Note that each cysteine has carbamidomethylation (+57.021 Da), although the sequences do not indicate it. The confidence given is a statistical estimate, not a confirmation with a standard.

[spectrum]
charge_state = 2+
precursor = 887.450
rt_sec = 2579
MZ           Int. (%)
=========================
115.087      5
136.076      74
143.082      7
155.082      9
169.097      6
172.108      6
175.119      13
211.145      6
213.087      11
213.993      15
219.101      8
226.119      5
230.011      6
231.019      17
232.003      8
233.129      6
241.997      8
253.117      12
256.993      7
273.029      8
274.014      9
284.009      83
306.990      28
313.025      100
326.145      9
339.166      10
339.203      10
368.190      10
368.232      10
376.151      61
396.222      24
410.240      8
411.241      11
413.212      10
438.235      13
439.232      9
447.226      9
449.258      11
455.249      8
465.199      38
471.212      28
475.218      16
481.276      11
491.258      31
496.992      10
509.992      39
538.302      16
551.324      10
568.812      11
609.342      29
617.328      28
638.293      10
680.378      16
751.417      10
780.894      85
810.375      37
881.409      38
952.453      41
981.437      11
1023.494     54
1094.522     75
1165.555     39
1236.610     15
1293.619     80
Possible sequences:
1. AAAPGIGAAAAAAGFDSASAR [secure]
Chemical formula: C75H120N24O26
Monoisotopic mass: 1772.8806 Da
Bond coverage: 13 of 20
Protein match: Insulin receptor substrate 4 (IRS4, O14654)
Location: 1141-1161
Protein's organism: Homo sapiens
Observed mass: 1772.885 Da
Residues whose order the peaks leave open: P4-G5, G14-D16, S17-A20
Identified fragments: 115.09 a2 | 143.08 b2 | 155.08 int. PG | 169.10 int. AP | 175.12 y1 | 226.12 int. APG | 339.20 int. APGI | 368.19 b5 | 481.28 b6 | 491.26 y5 | 538.30 b7 | 609.34 b8 | 680.38 b9 | 751.42 b10 | 780.89 y18(2+) | 810.38 y8 | 881.41 y9 | 952.45 y10 | 1023.49 y11 | 1094.52 y12 | 1165.56 y13 | 1236.61 y14 | 1293.62 y15

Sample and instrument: The sample was sourced from Homo sapiens. Fragmentation technique: HCD.